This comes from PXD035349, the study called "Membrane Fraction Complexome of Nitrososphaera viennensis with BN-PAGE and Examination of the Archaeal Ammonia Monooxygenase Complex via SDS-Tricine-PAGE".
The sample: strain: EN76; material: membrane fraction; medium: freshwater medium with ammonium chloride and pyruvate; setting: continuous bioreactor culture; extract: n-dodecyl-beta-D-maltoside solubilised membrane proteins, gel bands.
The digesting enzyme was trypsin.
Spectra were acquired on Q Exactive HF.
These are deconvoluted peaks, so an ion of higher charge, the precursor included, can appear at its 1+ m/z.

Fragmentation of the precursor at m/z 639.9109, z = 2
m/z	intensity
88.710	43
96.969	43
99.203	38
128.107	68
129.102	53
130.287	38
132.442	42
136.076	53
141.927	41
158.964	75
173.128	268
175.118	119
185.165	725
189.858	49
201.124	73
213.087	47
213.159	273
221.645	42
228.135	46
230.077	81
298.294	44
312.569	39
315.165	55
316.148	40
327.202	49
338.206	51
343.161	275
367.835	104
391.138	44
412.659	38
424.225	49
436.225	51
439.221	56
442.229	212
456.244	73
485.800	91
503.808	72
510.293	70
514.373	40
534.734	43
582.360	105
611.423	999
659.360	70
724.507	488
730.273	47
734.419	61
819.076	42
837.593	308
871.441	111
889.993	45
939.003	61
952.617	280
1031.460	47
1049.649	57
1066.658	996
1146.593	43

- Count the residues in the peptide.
  It contains 11 residues.

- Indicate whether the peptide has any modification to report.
  None to report.

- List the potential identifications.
    VINDIIPIIIR 0.99

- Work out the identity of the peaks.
  y1 (175.118), y4 (514.373), y5 (611.423), y6 (724.507), y7 (837.593), y8 (952.617), y9 (1066.658), b2 (213.159), b3 (327.202), b4 (442.229), a2 (185.165), internal IN (228.135), internal ND (230.077), internal IND (343.161), internal INDI (456.244)

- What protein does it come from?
  Putative radical SAM domain protein (NVIE_007950, A0A060HI89), residues 456 to 466.

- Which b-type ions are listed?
  b2, b3 and b4.

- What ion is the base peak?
  m/z 611.423 is due to y5, that is, the last 5 residues (PIIIR), charge 1+.